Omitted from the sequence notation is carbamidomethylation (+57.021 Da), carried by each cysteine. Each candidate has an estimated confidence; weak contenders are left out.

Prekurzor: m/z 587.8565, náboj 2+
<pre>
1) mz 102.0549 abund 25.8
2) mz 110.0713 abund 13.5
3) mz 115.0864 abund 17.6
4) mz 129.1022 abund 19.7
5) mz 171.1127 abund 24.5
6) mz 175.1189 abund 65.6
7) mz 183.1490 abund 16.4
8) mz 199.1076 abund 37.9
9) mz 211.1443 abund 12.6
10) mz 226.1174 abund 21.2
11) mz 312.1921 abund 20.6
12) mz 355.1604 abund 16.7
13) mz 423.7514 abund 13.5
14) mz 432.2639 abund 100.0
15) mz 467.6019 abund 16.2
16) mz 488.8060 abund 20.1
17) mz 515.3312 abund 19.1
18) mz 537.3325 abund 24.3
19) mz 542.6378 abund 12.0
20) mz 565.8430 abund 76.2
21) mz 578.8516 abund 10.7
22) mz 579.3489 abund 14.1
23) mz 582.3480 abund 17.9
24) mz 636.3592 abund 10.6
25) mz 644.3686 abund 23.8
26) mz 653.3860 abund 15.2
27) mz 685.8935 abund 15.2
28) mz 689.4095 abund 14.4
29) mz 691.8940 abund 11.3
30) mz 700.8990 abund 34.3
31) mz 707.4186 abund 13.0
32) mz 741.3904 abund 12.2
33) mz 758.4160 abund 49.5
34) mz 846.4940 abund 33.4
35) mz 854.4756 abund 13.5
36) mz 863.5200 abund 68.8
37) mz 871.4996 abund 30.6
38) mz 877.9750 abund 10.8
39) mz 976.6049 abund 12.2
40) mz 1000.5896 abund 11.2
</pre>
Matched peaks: 175.1189 y1; 582.3480 y5; 653.3860 y6; 863.5200 y8; 432.2639 y8 2+; 976.6049 y9; 488.8060 y9 2+; 537.3325 y10 2+; 199.1076 b2; 312.1921 b3; 1000.5896 b10; 636.3592 y6-NH3; 846.4940 y8-NH3; 423.7514 y8-NH3 2+; 171.1127 a2; 578.8516 precursor-H2O 2+; 579.3489 precursor-NH3 2+; 183.1490 int PL-CO; 211.1443 int PL; 226.1174 int AGP
Proposed peptide: TPLPLAGPPRR
Est. probability: 0.99
Molecular formula: C53H91N17O13; Calculated mass: 1173.6982 Da; Precursor mass error: +0.2 ppm; Explained intensity: 55%; Measured neutral mass: 1173.698 Da; Order not shown by the fragments: P4-L5, G7-R10

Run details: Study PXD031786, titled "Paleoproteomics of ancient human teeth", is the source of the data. The sample was sourced from Homo sapiens. Sample conditions: material: ancient tooth. Proteins were subjected to digestion with trypsin. Data acquired on Orbitrap Exploris 480.